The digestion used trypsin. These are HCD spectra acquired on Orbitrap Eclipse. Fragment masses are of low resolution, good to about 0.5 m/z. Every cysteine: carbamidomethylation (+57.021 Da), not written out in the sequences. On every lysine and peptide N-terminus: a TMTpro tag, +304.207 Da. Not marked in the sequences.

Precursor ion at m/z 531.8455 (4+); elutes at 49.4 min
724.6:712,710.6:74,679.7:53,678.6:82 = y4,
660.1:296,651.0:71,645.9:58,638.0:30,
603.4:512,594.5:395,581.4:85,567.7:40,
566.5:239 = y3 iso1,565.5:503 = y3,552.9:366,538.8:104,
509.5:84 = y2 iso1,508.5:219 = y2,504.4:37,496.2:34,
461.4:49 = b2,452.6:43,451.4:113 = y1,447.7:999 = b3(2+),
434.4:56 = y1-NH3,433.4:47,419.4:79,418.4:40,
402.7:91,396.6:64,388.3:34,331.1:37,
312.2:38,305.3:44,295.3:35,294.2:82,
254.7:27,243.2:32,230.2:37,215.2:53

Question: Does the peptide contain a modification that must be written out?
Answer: None.

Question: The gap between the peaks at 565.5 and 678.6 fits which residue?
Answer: That is a gap of 113.1, so it matches leucine or isoleucine (L/I) (residue mass 113.1).

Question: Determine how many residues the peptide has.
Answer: Length: 12 residues.

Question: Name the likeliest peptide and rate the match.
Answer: GVKPITLELGGK
Match confidence: probable, 95%

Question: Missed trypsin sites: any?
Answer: Count: 0.

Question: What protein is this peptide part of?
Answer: 4-trimethylaminobutyraldehyde dehydrogenase (Aldh9a1, Q9JLJ2), residues 247 to 258.

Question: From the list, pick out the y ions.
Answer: y1, y2, y3 and y4.